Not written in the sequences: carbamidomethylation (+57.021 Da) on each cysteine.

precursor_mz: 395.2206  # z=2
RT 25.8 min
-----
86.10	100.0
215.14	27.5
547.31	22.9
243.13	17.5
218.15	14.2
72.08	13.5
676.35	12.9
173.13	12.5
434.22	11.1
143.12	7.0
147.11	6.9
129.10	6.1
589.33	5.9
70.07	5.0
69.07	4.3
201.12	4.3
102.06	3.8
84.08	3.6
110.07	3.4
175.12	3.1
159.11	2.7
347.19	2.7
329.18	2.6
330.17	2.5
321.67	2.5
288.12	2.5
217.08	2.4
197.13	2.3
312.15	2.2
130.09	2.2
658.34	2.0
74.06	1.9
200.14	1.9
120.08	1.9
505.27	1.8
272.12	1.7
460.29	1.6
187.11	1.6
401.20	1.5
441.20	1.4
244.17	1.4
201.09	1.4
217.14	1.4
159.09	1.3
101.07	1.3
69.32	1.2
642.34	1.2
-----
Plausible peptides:
- IEISEAK: 99%
Modified residues: none | Precursor error: -1.7 ppm | Matched intensity: 75% | Protein: DNA-directed RNA polymerase subunit beta' (rpoC, A0A3G8M113) | Location: 206-212 | Measured neutral mass: 788.427 Da | Order not shown by the fragments: none
Peak labels: K-NH3 immonium = 84.08; L/I immonium = 86.10; E immonium = 102.06; y1-H2O = 129.10; y1-NH3 = 130.09; y1 = 147.11; y2-H2O = 200.14; int. EA = 201.09; y2-NH3 = 201.12; a2 = 215.14; int. SE = 217.08; y2 = 218.15; b2 = 243.13; int. SEA = 288.12; y3-H2O = 329.18; y3-NH3 = 330.17; y3 = 347.19; int. ISEA = 401.20; y4 = 434.22; y5 = 547.31; y6-H2O = 658.34; y6 = 676.35

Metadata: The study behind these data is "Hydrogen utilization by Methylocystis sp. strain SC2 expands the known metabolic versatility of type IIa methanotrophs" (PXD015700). The sample analysed here came from Methylocystis hydrogenophila. Conditions of this sample: strain: SC2; material: cells. Protease for the digest: trypsin. Acquisition instrument: Q Exactive.